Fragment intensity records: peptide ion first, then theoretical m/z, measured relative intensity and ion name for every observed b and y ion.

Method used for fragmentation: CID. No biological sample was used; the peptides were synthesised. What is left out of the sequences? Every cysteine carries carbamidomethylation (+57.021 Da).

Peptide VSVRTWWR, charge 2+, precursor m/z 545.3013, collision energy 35
175.119  44 <y1>
187.108  11 <b2>
221.642  2 <b4++>
272.166  2 <b5++>
286.176  6 <b3>
361.198  18 <y2>
402.717  11 <y5++>
442.277  32 <b4>
452.251  30 <y6++>
458.245  37 <b7++>
495.767  20 <y7++>
547.278  2 <y3>
648.325  84 <y4>
729.404  55 <b6>
804.426  19 <y5>
903.495  2 <y6>
915.484  100 <b7>

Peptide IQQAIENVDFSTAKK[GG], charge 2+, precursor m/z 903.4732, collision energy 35
261.156  7 <y1>
370.208  11 <b3>
389.251  37 <y2>
441.246  19 <b4>
455.735  2 <y7++>
460.288  15 <y3>
505.269  3 <y8++>
554.330  29 <b5>
561.336  27 <y4>
562.291  6 <y9++>
648.367  58 <y5>
683.372  17 <b6>
718.873  8 <y12++>
773.399  33 <b14++>
782.902  40 <y13++>
795.436  88 <y6>
797.415  9 <b7>
846.931  48 <y14++>
896.484  3 <b8>
910.463  38 <y7>
1009.531  30 <y8>
1011.511  27 <b9>
1123.574  73 <y9>
1158.579  17 <b10>
1245.611  9 <b11>
1252.617  100 <y10>
1346.659  3 <b12>
1365.701  36 <y11>
1417.696  15 <b13>
1436.738  35 <y12>
1545.791  12 <b14>
1564.797  15 <y13>

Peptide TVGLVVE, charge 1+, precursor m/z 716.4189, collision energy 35
247.129  12 <y2>
258.145  79 <b3>
346.197  3 <y3>
371.229  35 <b4>
459.281  6 <y4>
470.297  100 <b5>
516.303  24 <y5>
569.366  71 <b6>
615.371  3 <y6>

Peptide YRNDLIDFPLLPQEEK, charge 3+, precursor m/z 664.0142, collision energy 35
217.611  1 <b3++>
267.132  1 <y4++>
275.124  1 <b4++>
276.155  2 <y2>
315.658  6 <y5++>
320.172  2 <b2>
331.666  2 <b5++>
372.200  5 <y6++>
388.208  4 <b6++>
405.198  3 <y3>
428.742  1 <y7++>
434.215  2 <b3>
445.722  4 <b7++>
477.269  100 <y8++>
519.256  40 <b8++>
533.257  16 <y4>
549.242  13 <b4>
550.803  48 <y9++>
567.783  16 <b9++>
608.316  12 <y10++>
624.325  42 <b10++>
630.309  96 <y5>
680.867  56 <b11++>
721.401  2 <y12++>
729.393  4 <b12++>
743.393  27 <y6>
775.410  13 <b6>
778.914  4 <y13++>
793.422  6 <b13++>
856.477  23 <y7>
857.944  20 <b14++>
890.437  21 <b7>
913.986  3 <y15++>
922.465  11 <b15++>
953.530  67 <y8>
1037.505  37 <b8>
1100.599  4 <y9>
1134.558  1 <b9>
1215.626  5 <y10>
1247.642  5 <b10>
1360.726  2 <b11>

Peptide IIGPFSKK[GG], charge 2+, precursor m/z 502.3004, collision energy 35
227.175  20 <b2>
261.156  1 <y1>
284.197  5 <b3>
360.706  7 <y5++>
389.251  46 <y2>
445.758  19 <y7++>
476.283  5 <y3>
615.350  1 <b6>
623.351  3 <y4>
720.404  13 <y5>
777.425  100 <y6>
890.509  3 <y7>

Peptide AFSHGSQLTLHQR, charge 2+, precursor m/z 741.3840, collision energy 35
219.113  1 <b2>
303.178  14 <y2>
414.704  13 <b8++>
440.236  43 <y3>
443.204  11 <b4>
448.259  2 <y7++>
465.227  1 <b9++>
491.775  1 <y8++>
500.225  11 <b5>
520.286  8 <y9++>
553.320  31 <y4>
587.257  10 <b6>
588.815  86 <y10++>
590.299  4 <b11++>
632.331  85 <y11++>
654.368  49 <y5>
705.865  15 <y12++>
715.316  18 <b7>
767.452  29 <y6>
828.400  24 <b8>
895.511  24 <y7>
929.448  14 <b9>
982.543  37 <y8>
1039.564  100 <y9>
1042.532  21 <b10>
1176.623  6 <y10>
1179.591  18 <b11>
1263.655  6 <y11>
1307.649  11 <b12>

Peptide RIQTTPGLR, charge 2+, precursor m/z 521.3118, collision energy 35
175.119  30 <y1>
270.192  2 <b2>
377.714  6 <b7++>
398.251  8 <b3>
442.277  22 <y4>
443.261  6 <y8++>
499.299  100 <b4>
543.325  6 <y5>
600.346  44 <b5>
644.373  12 <y6>
754.421  30 <b7>
772.431  22 <y7>
867.505  44 <b8>
885.515  28 <y8>

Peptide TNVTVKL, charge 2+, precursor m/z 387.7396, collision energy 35
132.102  13 <y1>
216.098  79 <b2>
260.197  22 <y2>
280.194  3 <y5++>
315.166  42 <b3>
322.192  9 <b6++>
337.216  2 <y6++>
359.265  20 <y3>
416.214  6 <b4>
460.313  82 <y4>
515.282  20 <b5>
559.381  100 <y5>
643.377  11 <b6>
673.424  5 <y6>

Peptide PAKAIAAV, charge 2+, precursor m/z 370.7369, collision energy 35
118.086  20 <y1>
169.097  8 <b2>
184.618  5 <b4++>
189.123  27 <y2>
241.160  2 <b5++>
260.160  9 <y3>
276.679  11 <b6++>
297.192  9 <b3>
312.197  100 <b7++>
481.313  26 <b5>
552.350  45 <b6>
572.377  29 <y6>
623.388  71 <b7>
643.414  21 <y7>

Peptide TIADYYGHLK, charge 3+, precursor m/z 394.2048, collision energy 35
215.139  8 <b2>
448.219  1 <y7++>
454.277  3 <y4>
483.738  100 <y8++>
540.280  4 <y9++>
617.341  1 <y5>

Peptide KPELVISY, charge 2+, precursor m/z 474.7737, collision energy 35
182.081  41 <y1>
226.155  2 <b2>
269.113  76 <y2>
284.179  1 <b5++>
340.721  2 <b6++>
355.198  1 <b3>
382.197  20 <y3>
384.237  11 <b7++>
468.282  6 <b4>
481.266  2 <y4>
567.350  31 <b5>
594.350  1 <y5>
680.434  100 <b6>
723.392  2 <y6>
767.466  65 <b7>